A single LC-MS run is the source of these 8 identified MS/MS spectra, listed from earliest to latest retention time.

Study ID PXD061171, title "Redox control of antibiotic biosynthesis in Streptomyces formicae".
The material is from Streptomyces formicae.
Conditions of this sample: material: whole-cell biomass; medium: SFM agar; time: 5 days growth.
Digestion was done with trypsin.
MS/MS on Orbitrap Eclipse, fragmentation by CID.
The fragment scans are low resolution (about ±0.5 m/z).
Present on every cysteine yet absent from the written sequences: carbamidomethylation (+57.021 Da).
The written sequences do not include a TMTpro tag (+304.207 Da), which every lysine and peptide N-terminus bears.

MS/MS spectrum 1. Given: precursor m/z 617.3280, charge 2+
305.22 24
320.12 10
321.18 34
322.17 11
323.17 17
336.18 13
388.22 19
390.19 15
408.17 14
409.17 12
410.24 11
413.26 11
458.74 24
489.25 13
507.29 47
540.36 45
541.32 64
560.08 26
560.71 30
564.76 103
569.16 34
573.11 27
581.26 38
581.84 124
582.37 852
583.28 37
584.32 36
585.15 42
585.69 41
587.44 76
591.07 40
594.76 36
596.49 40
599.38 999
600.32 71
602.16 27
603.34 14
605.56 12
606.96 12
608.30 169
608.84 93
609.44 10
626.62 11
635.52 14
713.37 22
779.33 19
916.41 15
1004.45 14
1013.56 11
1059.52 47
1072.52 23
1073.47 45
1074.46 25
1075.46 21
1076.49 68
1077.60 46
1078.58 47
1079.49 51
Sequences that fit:
1. SESLNSHR (high, 90%)
Mods: only the fixed ones; Molecular formula: C44[13C]7H85N15[15N]2O18; Monoisotopic mass: 1232.6434 Da; Taxon: Streptomyces formicae
Ions assigned: 713.37 y6; 1059.52 b7

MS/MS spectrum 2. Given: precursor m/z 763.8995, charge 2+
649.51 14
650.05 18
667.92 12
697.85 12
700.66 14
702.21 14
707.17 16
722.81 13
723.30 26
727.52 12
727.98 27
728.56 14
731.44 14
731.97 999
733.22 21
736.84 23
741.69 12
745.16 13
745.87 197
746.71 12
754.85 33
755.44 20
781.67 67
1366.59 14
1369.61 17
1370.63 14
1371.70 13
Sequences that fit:
1. SASVNGGM(+15.99)AAVSR (high, 90%)
Mods: oxidation on M8; Molecular formula: C55[13C]7H108N18[15N]2O22S; Monoisotopic mass: 1525.7843 Da; Taxon: Streptomyces formicae
Ions assigned: 754.85 p-H2O^2

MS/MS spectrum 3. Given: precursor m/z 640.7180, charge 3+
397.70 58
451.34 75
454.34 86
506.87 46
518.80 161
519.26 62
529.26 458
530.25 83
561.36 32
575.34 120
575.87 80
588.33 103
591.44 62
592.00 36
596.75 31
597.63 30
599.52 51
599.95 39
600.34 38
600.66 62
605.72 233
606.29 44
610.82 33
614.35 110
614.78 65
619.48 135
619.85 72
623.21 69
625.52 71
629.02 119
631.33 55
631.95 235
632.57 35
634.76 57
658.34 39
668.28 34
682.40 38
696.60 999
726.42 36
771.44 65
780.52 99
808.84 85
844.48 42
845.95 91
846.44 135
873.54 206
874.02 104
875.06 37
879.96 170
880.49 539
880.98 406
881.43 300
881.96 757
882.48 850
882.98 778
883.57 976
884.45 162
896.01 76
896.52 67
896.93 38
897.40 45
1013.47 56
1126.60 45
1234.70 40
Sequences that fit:
1. GKIELLEPAGER (very high, 99%)
Mods: only the fixed ones; Molecular formula: C73[13C]14H148N18[15N]4O25; Monoisotopic mass: 1919.1337 Da; Taxon: Streptomyces formicae
Ions assigned: 529.26 y5; 658.34 y6; 1013.47 y9; 1126.60 y10; 454.34 b3^2; 518.80 b4^2; 575.34 b5^2; 631.95 b6^2; 696.60 b7^2; 808.84 b10^2; 873.54 b11^2; 530.25 y5 isotope

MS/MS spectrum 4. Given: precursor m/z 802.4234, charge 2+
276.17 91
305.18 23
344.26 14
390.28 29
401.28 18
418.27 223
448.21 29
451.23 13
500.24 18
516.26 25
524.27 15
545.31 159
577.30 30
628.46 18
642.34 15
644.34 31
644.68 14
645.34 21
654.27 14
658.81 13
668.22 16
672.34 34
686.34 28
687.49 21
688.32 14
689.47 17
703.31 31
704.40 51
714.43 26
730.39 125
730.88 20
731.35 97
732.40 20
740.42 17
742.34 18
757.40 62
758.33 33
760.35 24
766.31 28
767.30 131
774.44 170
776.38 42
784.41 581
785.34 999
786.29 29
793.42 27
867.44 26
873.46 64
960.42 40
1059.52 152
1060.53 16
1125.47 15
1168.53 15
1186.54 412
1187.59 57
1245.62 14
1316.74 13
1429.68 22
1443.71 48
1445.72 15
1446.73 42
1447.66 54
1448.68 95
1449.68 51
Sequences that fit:
1. LPEGGDADWALR (very high, 99%)
Mods: only the fixed ones; Molecular formula: C65[13C]7H111N17[15N]2O22; Monoisotopic mass: 1602.8327 Da; Taxon: Streptomyces formicae
Ions assigned: 545.31 y4; 731.35 y6; 960.42 y9; 1186.54 y11; 418.27 b1; 644.34 b3; 873.46 b6; 1059.52 b8; 1245.62 b9; 1429.68 b11; 714.43 y6-NH3; 1168.53 y11-H2O; 740.42 b5-H2O; 390.28 a1; 730.39 a5; 793.42 p-H2O^2; 732.40 y6 isotope; 1060.53 b8 isotope; 1187.59 y11 isotope

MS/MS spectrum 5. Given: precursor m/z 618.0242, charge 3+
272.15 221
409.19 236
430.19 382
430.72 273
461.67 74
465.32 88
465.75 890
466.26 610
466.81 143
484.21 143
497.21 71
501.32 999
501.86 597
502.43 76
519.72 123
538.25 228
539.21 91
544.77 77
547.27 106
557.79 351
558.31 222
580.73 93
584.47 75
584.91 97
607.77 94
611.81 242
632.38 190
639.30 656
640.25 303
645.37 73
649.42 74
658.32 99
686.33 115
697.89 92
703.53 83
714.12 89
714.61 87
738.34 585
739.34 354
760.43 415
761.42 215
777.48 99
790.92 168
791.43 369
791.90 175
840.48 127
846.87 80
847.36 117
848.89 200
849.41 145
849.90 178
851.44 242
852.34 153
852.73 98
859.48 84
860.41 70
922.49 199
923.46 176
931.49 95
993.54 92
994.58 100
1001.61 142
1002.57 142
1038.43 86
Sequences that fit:
1. LAGVDVAALVTEHPR (very high, 99%)
Mods: only the fixed ones; Molecular formula: C76[13C]7H139N21[15N]2O24; Monoisotopic mass: 1851.0539 Da; Taxon: Streptomyces formicae
Ions assigned: 272.15 y2; 409.19 y3; 538.25 y4; 639.30 y5; 738.34 y6; 851.44 y7; 922.49 y8; 461.67 y8^2; 993.54 y9; 497.21 y9^2; 547.27 y10^2; 645.37 b4; 760.43 b5; 859.48 b6; 465.75 b7^2; 1001.61 b8; 501.32 b8^2; 557.79 b9^2; 791.43 b13^2; 539.21 y4 isotope; 640.25 y5 isotope; 739.34 y6 isotope; 761.42 b5 isotope; 852.34 y7 isotope

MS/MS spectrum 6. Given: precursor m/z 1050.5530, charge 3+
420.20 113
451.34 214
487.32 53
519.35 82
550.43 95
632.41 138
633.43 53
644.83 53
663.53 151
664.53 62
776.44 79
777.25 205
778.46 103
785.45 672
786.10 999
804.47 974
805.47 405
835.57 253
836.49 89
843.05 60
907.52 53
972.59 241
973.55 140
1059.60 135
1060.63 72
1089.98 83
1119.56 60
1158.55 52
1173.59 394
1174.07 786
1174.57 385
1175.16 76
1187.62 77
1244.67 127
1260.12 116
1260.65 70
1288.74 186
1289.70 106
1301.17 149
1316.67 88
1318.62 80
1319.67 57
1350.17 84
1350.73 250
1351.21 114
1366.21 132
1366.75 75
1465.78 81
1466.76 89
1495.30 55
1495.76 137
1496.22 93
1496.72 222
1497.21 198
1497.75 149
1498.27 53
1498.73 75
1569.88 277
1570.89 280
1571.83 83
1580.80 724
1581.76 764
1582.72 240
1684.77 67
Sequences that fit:
1. DVIGDPASCVFDPALTQSHGDLVK (very high, 99%)
Mods: only the fixed ones; Molecular formula: C126[13C]14H223N31[15N]4O44S; Monoisotopic mass: 3148.6360 Da; Taxon: Streptomyces formicae
Ions assigned: 451.34 y1; 550.43 y2; 663.53 y3; 835.57 y5; 1187.62 y8; 1288.74 y9; 644.83 y9^2; 1569.88 y12; 785.45 y12^2; 843.05 y13^2; 1174.07 y19^2; 1260.12 y21^2; 1316.67 y22^2; 1366.21 y23^2; 420.20 b1; 519.35 b2; 632.41 b3; 804.47 b5; 1318.62 b10; 1465.78 b11; 1580.80 b12; 1158.55 b19^2; 1350.17 b23^2; 907.52 y14-H2O^2; 972.59 y6 or b7; 1059.60 y7 or b8; 1089.98 y17^2 or b18^2; 633.43 b3 isotope; 664.53 y3 isotope; 805.47 b5 isotope; 836.49 y5 isotope; 1289.70 y9 isotope; 1319.67 b10 isotope; 1466.76 b11 isotope; 1570.89 y12 isotope; 1581.76 b12 isotope

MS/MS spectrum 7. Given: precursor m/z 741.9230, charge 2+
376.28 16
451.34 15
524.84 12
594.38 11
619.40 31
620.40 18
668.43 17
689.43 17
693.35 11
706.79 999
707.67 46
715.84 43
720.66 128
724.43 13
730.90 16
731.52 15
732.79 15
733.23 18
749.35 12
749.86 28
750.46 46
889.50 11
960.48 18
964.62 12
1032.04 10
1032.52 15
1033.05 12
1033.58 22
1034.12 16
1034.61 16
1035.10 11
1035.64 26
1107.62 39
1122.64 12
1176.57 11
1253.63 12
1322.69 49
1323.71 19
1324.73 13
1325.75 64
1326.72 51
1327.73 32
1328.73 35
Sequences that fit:
1. AFATGVLASWR (high, 90%)
Mods: only the fixed ones; Molecular formula: C63[13C]7H108N16[15N]2O17; Monoisotopic mass: 1481.8315 Da; Taxon: Streptomyces formicae
Ions assigned: 1107.62 y10; 1035.64 b8

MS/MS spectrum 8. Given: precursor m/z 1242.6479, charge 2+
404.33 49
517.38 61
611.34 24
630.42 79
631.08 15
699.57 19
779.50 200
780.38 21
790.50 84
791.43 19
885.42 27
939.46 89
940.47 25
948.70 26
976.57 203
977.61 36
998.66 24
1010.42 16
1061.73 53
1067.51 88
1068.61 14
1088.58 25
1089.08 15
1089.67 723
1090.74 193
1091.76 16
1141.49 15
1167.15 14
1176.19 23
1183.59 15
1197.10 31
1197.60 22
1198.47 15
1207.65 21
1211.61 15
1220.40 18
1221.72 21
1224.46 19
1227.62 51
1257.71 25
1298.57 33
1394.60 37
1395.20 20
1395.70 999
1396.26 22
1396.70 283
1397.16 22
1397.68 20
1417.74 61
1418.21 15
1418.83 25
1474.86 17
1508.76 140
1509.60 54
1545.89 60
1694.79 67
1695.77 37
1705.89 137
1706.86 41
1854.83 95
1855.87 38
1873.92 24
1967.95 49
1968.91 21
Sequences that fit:
1. VLLCWLPACGACPACK (very high, 99%)
Mods: only the fixed ones; Molecular formula: C97[13C]14H180N24[15N]4O27S4; Monoisotopic mass: 2483.2807 Da; Taxon: Streptomyces formicae
Ions assigned: 611.34 y2; 779.50 y4; 939.46 y5; 1067.51 y7; 1227.62 y8; 1298.57 y9; 1395.70 y10; 1508.76 y11; 1694.79 y12; 1854.83 y13; 1967.95 y14; 404.33 b1; 517.38 b2; 630.42 b3; 790.50 b4; 976.57 b5; 1089.67 b6; 1257.71 b8; 1417.74 b9; 1474.86 b10; 1545.89 b11; 1705.89 b12; 1873.92 b14; 948.70 a5; 1061.73 a6; 780.38 y4 isotope; 791.43 b4 isotope; 940.47 y5 isotope; 977.61 b5 isotope; 1068.61 y7 isotope; 1090.74 b6 isotope; 1509.60 y11 isotope; 1695.77 y12 isotope; 1706.86 b12 isotope; 1968.91 y14 isotope